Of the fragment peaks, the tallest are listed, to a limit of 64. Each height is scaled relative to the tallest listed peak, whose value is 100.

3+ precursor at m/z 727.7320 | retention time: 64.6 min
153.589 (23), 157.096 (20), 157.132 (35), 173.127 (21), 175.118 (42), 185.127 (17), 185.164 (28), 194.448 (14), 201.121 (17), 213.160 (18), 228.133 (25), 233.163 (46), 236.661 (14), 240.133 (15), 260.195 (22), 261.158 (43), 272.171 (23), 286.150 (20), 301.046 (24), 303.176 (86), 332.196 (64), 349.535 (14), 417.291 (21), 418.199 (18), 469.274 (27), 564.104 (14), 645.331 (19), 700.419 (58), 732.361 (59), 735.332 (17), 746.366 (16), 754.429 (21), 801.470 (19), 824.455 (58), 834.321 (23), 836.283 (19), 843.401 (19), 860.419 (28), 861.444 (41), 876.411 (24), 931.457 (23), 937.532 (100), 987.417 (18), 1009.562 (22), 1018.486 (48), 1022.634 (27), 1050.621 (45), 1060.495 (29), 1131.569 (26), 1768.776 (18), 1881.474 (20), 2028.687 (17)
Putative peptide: ERVQTPILILSAQSQVDQR
Probability correct: 99%
Mods: none; Bond coverage: 12 of 18; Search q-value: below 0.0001; Source protein: DNA-binding response regulator in two-component regulatory system with CusS (cusR, A0A0K2G6T7); Residues the ladder does not order: E1-R2, V3-I7, Q15-V16
Peak labels:
153.589 23 ?
157.096 20 ?
157.132 35 ?
173.127 21 int. LS-CO
175.118 42 y1+
185.127 17 ?
185.164 28 ?
194.448 14 ?
201.121 17 int. LS
213.160 18 ?
228.133 25 int. VQ
233.163 46 ?
236.661 14 ?
240.133 15 ?
260.195 22 ?
261.158 43 ?
272.171 23 ?
286.150 20 b2+
301.046 24 ?
303.176 86 y2+
332.196 64 ?
349.535 14 ?
417.291 21 ?
418.199 18 y3+
469.274 27 b8++
564.104 14 ?
645.331 19 y5+
700.419 58 ?
732.361 59 y6+
735.332 17 ?
746.366 16 ?
754.429 21 ?
801.470 19 ?
824.455 58 b7+
834.321 23 ?
836.283 19 ?
843.401 19 y7-NH3+
860.419 28 y7+
861.444 41 ?
876.411 24 ?
931.457 23 y8+
937.532 100 b8+
987.417 18 ?
1009.562 22 ?
1018.486 48 y9+
1022.634 27 a9+
1050.621 45 b9+
1060.495 29 ?
1131.569 26 y10+
1768.776 18 ?
1881.474 20 ?
2028.687 17 ?

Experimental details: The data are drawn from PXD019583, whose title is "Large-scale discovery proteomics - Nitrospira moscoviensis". Source species: Nitrospira moscoviensis. Experimental condition: run type: fraction series; strain: M-1; genome: NZ_CP011801.1; material: cells; medium: NOB mineral salts medium with nitrite; setting: membrane bioreactor, steady state; extract: soluble protein fraction, high pH reversed-phase fractionated; fraction: high pH fraction 6. Proteins were proteolysed with trypsin. The instrument in this experiment was Q Exactive.